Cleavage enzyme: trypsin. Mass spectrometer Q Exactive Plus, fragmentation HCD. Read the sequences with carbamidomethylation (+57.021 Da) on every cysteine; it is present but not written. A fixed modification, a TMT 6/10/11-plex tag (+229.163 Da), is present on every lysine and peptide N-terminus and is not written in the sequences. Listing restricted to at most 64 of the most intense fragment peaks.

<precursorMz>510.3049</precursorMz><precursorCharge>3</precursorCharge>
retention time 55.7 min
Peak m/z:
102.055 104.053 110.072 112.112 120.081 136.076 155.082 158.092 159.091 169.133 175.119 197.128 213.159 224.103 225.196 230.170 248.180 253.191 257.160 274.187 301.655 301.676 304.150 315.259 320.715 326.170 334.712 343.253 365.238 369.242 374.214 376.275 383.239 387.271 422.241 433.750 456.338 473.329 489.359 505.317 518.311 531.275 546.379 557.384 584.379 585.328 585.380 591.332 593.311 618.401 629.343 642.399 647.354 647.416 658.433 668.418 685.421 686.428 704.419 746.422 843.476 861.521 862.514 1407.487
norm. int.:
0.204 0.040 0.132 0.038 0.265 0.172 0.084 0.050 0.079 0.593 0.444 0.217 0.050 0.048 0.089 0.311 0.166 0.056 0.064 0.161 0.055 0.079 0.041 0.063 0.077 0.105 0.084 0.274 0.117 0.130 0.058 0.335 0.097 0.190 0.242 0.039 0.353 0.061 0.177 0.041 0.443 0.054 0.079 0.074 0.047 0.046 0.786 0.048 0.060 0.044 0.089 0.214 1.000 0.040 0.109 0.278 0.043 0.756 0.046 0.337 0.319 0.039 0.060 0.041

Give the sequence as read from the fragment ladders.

Precursor m/z 510.3049 at 3+ works out to 1527.893 Da neutral mass.

y-ion ladder, read starting at the C-terminus, from H2O plus a proton (19.018):
y1 175.119: +156.101 = R
y2 274.187: +99.068 = V
y3 387.271: +113.084 = L/I
y4 518.311: +131.040 = M
y5 647.354: +129.043 = E
y6 746.422: +99.068 = V
y7 843.476: +97.054 = P
What remains between the final y ion and the whole peptide (MH+)? 685.42 = an open gap

b series from the N-terminal end, starting value H+ (1.007):
b1 343.253: +342.246 = L/I with the terminal +229.16
b2 456.338: +113.085 = L/I
b3 585.380: +129.042 = E
b4 686.428: +101.048 = T

For the matched peptide, LLETPVEMLVR, the calculated mass is 1527.890 Da. Note that the steps do not separate L from I.

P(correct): 0.99
Fragment assignments: Imm-E 102.055; Imm-M 104.053; y1-NH3 158.092; internal PV-CO 169.133; y1 175.119; internal PV 197.128; internal LV 213.159; tag ion 230.170; y2-NH3 257.160; y2 274.187; a1 315.259; internal PVE 326.170; b1 343.253; y3 387.271; y7^2+ 422.241; b2 456.338; y4 518.311; a3 557.384; b3 585.380; y5-H2O 629.343; y5 647.354; a4 658.433; b4-H2O 668.418; b4 686.428; y6 746.422; y7 843.476